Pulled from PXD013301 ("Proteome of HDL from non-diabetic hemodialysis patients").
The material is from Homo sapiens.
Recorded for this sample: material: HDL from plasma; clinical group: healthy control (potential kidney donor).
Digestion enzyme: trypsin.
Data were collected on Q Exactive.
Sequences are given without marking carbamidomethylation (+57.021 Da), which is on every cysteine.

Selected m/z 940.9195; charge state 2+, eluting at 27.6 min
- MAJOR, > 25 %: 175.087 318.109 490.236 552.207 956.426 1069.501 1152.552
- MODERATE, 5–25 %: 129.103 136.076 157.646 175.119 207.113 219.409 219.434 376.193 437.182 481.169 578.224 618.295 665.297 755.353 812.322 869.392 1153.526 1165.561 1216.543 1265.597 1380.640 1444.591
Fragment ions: 956.426 = y8 | 318.109 = W[+15.9949]D internal | 1069.501 = y9 | 552.207 = b4 | 1152.552 = y10-CH4SO | 490.236 = y4 | 618.295 = y5 | 175.119 = y1 | 755.353 = y6 | 136.076 = Y immonium | 1216.543 = y10 | 207.113 = a2 | 376.193 = y3 | 869.392 = y7 | 812.322 = b6 | 481.169 = YW[+15.9949]D internal | 665.297 = b5 | 437.182 = b3 | 578.224 = W[+15.9949]DIM[+15.9949] internal
Best candidate: AYW[+15.9949]DIM[+15.9949]ISNHQNSNR (prob. 70%); or none of these (prob. 30%)
Precursor neutral mass: 1879.824 Da